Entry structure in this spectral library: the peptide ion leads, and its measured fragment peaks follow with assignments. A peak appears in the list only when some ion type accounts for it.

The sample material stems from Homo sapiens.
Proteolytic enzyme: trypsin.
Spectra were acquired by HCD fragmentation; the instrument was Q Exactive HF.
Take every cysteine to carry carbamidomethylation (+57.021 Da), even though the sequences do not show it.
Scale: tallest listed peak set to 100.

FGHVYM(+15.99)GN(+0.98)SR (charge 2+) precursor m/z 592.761
110.071 72 Imm-H
175.119 53 y1
262.151 100 y2
342.155 68 b3
413.229 12 a4
441.223 20 b4
458.717 17 y8-64^2+
490.720 16 y8^2+
560.765 18 p-64^2+
680.298 50 y6-64
744.295 23 y6
779.363 26 y7-64
843.369 22 y7
Estimated confidence: 98%

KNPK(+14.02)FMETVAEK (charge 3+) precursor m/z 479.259
120.081 9 Imm-F
129.102 100 y1-18
130.086 27 y1-17
147.112 35 y1
226.118 13 b2-17
258.145 11 y2-18
276.154 9 y2
347.192 16 y3
473.585 12 p-17^3+
487.246 8 b8-17^2+
495.758 6 b8^2+
548.790 10 y9^2+
597.318 37 y10^2+
645.821 6 y11-17^2+
654.338 17 y11^2+
676.349 6 y6
954.455 11 y8
Estimated confidence: 90%

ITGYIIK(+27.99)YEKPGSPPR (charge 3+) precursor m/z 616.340
127.086 10 internal PG-28
136.075 36 Imm-Y
155.081 7 internal PG
175.119 14 y1
187.144 58 a2
193.097 10 internal GY-28
197.128 8 b2-18
199.180 8 internal II-28
215.139 25 b2
221.092 13 internal GY
227.176 5 internal II
240.134 7 internal EK-18
254.150 14 b3-18
258.143 4 internal EK
270.181 17 internal IK(+27.99)
272.164 4 b3
320.162 6 internal K(+27.99)Y
322.139 29 internal TGY
334.176 29 internal GYI
369.229 16 y3
383.264 8 internal IIK(+27.99)
407.226 15 a4
417.211 6 b4-18
435.224 13 b4
447.259 7 internal GYII
456.259 4 y4
513.281 7 y5
515.765 5 y9^2+
548.303 6 b5
593.814 25 y10^2+
610.330 100 y6
650.352 37 y11^2+
706.897 27 y12^2+
738.427 31 y7
788.429 5 b14^2+
816.937 40 y14^2+
867.465 58 y8
1030.531 59 y9
1186.619 49 y10
1299.699 33 y11
1412.790 6 y12
Estimated confidence: 90%